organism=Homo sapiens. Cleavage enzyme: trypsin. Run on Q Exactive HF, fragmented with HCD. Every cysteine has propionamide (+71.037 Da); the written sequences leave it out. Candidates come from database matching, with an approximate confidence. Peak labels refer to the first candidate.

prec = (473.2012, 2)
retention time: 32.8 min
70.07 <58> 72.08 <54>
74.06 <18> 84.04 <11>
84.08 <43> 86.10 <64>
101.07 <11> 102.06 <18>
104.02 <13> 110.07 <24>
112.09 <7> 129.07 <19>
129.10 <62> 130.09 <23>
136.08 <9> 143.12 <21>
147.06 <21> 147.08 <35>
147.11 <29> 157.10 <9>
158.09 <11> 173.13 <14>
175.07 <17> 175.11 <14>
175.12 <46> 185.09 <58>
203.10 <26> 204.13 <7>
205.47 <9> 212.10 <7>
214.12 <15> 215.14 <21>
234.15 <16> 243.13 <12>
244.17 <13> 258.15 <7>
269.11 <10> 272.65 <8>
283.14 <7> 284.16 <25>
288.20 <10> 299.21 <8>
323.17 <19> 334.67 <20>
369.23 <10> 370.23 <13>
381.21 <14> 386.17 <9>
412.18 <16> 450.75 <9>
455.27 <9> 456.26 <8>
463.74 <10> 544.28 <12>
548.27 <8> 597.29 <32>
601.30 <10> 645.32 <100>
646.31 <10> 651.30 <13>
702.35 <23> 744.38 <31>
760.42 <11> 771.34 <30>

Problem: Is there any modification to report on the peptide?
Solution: No, nothing to report.

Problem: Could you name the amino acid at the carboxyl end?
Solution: The residue is lysine (K).

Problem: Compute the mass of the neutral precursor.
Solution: 944.388 Da. Working: subtract the proton mass 1.00728 from the m/z, then multiply by 2.

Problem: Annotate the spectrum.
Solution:
84.04  imm E-H2O
84.08  imm K-NH3
102.06  imm E
129.10  y1-H2O
130.09  y1-NH3
147.08  a2
147.11  y1
175.07  b2
234.15  y2
381.21  y3
386.17  y6^2
597.29  y5
771.34  y6

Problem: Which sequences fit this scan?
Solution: SSCSEFSK
Match probability: 0.99

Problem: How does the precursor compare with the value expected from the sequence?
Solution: -3.3 ppm, based on a calculated m/z of 473.2028.

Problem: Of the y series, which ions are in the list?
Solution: y1, y2, y3, y5 and y6.